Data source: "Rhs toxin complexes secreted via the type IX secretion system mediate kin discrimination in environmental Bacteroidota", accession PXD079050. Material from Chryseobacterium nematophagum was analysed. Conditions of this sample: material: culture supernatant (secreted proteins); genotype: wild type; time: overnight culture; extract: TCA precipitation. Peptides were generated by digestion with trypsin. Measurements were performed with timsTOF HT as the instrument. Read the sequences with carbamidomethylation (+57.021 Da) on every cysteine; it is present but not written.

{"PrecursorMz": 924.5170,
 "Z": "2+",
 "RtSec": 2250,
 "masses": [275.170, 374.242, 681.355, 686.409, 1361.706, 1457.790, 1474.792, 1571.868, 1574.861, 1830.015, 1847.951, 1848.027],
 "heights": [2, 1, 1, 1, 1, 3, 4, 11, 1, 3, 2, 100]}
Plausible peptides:
* YILSDNTQKVAQIVKQ | good
Modifications: none
Error: +2.3 ppm
Share of listed intensity explained: 92%
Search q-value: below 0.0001
Peak assignments: 275.170 y2+ | 374.242 y3+ | 681.355 b12++ | 686.409 y6+ | 1361.706 b12+ | 1474.792 b13+ | 1571.868 y14+ | 1848.027 precursor+